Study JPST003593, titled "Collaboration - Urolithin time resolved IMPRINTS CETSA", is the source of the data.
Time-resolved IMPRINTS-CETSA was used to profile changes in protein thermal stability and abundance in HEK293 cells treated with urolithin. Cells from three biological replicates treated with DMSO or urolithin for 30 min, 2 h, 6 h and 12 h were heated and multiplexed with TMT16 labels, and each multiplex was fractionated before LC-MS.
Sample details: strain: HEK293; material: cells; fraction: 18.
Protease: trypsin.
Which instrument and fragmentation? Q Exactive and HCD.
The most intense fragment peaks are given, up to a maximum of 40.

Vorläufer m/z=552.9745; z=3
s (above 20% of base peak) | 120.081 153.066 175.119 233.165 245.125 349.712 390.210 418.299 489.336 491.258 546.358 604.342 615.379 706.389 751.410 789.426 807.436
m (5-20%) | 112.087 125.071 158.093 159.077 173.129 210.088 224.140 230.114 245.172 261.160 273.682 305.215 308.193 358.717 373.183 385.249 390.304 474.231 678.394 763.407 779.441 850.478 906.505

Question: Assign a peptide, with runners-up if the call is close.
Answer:
1. [+304.2071]-LAGC[+57.0215]TVFITGASR	0.99

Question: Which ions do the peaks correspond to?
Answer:
175.119 y1
390.210 y4
491.258 y5
604.342 y6
751.410 y7
850.478 y8
418.299 b1
489.336 b2
546.358 b3
706.389 b4
807.436 b5
906.505 b6
158.093 y1-NH3
245.125 y2-NH3
373.183 y4-NH3
474.231 y5-NH3
789.426 b5-H2O
390.304 a1
678.394 a4
779.441 a5
159.077 int TG
230.114 int TGA
233.165 int FI-CO
261.160 int FI
112.087 immonium R-NH3
120.081 immonium F
305.215 cleaved tag

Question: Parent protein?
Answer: Hydroxysteroid dehydrogenase-like protein 2 (HSDL2, Q6YN16), residues 8 to 20.

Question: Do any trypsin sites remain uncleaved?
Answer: It has none.

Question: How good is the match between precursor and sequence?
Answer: The error is +1.6 ppm relative to the theoretical m/z of 552.9736.